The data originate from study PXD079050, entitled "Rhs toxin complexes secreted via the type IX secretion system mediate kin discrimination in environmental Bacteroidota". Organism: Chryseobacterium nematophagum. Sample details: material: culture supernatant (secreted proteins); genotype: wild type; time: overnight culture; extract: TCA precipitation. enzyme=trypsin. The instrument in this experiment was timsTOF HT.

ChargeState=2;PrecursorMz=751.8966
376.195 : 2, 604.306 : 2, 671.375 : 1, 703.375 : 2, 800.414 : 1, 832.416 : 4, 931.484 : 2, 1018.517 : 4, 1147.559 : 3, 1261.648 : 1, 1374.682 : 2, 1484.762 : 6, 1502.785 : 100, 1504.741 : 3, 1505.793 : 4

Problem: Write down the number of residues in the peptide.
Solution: 14 residues in total.

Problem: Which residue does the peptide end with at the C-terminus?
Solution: Arginine (R)

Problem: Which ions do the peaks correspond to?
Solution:
376.195 → y4
604.306 → y6 +ID
703.375 → y7 +V
832.416 → y8 +E
931.484 → y9 +V
1018.517 → y10 +S
1147.559 → y11 +E
1374.682 → y13 +NI
671.375 → b6
800.414 → b7 +E
1502.785 → precursor

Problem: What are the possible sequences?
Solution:
- KNIESVEVIDGSGR [0.99]

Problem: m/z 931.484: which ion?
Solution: For m/z 931.484, the assignment is y9: the last 9 residues (VEVIDGSGR), charge 1+.

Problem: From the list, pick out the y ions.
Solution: y4, y6, y7, y8, y9, y10, y11 and y13.

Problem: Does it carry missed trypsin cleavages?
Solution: 1; cleavage was missed after K1.